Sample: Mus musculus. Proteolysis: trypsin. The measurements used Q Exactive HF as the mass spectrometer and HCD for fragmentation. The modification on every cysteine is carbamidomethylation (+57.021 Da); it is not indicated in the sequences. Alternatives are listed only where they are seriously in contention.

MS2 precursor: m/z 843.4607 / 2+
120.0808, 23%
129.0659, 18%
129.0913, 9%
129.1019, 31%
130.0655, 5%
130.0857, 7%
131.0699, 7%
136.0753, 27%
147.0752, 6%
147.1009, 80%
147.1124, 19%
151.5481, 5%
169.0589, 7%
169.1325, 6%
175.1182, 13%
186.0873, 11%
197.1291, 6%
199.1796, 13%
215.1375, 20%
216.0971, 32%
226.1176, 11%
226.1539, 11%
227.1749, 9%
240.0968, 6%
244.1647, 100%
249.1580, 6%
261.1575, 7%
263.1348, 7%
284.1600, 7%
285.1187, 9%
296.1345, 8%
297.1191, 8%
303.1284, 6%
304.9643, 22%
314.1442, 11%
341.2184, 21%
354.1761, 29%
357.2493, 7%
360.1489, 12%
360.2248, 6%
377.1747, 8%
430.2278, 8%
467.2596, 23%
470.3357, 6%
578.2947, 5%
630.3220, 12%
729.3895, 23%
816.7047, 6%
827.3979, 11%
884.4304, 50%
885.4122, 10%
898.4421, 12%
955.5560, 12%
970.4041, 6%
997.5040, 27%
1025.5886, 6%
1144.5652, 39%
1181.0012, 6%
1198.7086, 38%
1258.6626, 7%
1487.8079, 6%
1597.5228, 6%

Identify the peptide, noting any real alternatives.
SSQGQPQQIYVLIPK 99%

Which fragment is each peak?
m/z 244.1647: y2
m/z 1198.7086: y10
m/z 129.1019: y1-18
m/z 354.1761: QPQ internal
m/z 136.0753: imm Y
m/z 729.3895: PQQIYV internal
m/z 467.2596: PQQI internal
m/z 147.1124: y1
m/z 630.3220: PQQIY internal
m/z 360.1489: b4
m/z 314.1442: QGQ internal
m/z 226.1539: y2-18
m/z 285.1187: b3-18
m/z 357.2493: y3
m/z 130.0857: y1-17
m/z 303.1284: b3
m/z 470.3357: y4
m/z 147.0752: a2

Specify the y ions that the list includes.
y1, y2, y3, y4 and y10.